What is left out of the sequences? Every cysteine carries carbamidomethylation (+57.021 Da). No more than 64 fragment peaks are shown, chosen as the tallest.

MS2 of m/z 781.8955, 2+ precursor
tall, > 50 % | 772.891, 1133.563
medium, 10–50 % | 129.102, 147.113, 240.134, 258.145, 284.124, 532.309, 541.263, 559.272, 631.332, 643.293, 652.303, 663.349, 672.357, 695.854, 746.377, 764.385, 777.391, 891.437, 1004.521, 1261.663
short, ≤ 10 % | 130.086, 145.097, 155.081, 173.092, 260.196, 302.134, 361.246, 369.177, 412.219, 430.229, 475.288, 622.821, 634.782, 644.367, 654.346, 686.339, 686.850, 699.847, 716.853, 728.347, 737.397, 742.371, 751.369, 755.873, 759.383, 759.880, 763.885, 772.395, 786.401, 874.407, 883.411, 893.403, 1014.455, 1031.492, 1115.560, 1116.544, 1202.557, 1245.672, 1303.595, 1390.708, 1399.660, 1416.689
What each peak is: 129.102 y1-H2O, 130.086 y1-NH3, 145.097 a2, 147.113 y1, 155.081 b2-H2O, 173.092 b2, 240.134 internal EK-H2O, 258.145 internal EK, 260.196 y2, 284.124 b3-H2O, 302.134 b3, 361.246 y3, 412.219 b4-H2O, 430.229 b4, 475.288 y4, 532.309 y5, 541.263 b5-H2O, 559.272 b5, 622.821 y11-NH3++, 631.332 y11++, 643.293 b12-H2O++, 652.303 b12++, 654.346 b6-H2O, 663.349 y6, 672.357 b6, 686.850 y12-H2O++, 695.854 y12++, 746.377 y13++, 759.383 y7-H2O, 772.891 parent-H2O++, 777.391 y7, 786.401 b7, 874.407 y8-NH3, 883.411 b8-NH3, 891.437 y8, 1004.521 y9, 1014.455 b9-NH3, 1031.492 b9, 1115.560 y10-H2O, 1116.544 y10-NH3, 1133.563 y10, 1202.557 b11, 1261.663 y11, 1303.595 b12, 1390.708 y12, 1399.660 b13-NH3, 1416.689 b13
Peptide candidates:
* ATEKEINNMGNTLK (0.99)
Calculated mass: 1561.7770 Da; Precursor error: -0.4 ppm; Explained intensity: 89%; Measured neutral mass: 1561.776 Da; Residues the ladder does not order: none

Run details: Sample conditions: run type: standard. Peptide fragmentation: HCD. Material: synthetic peptides.